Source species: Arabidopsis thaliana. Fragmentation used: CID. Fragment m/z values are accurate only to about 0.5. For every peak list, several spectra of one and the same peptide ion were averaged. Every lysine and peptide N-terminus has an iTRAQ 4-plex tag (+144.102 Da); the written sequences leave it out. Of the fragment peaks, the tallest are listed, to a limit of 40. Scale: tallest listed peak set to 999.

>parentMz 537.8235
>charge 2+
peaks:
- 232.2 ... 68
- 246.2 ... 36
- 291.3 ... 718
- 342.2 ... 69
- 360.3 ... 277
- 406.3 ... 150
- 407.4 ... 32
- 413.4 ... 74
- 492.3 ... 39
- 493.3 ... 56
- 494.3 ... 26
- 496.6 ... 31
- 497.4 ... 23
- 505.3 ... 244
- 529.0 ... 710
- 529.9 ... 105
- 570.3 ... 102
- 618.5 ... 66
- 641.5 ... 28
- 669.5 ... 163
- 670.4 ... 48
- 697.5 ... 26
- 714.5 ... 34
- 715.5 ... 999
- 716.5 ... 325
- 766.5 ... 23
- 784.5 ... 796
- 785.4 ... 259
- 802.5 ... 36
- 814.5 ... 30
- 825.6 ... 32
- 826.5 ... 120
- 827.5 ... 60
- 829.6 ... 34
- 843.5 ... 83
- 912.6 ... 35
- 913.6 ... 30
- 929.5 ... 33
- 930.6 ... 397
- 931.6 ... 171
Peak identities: y1 +K (291.3) | y2 +D (406.3) | y3 +V (505.3) | y4 +L (618.5) | y5 +P (715.5) | y6 +Q (843.5) | b1 +S (232.2) | b2 +Q (360.3) | b4 +PL (570.3) | b5 +V (669.5) | b6 +D (784.5) | y5-H2O (697.5) | y6-H2O (825.6) | y6-NH3 (826.5) | b2-H2O (342.2) | b6-H2O (766.5) | a5 (641.5) | precursor-H2O²⁺ (529.0) | y2 isotope (407.4) | b5 isotope (670.4) | y5 isotope (716.5) | b6 isotope (785.4) | y6-NH3 isotope (827.5)
Putative peptide: SQPLVDK, probability 99%
PTMs: only the fixed ones; Formula: C42[13C]6H83N11[15N]2O14; Explained intensity: 82%; Order taken from the database: none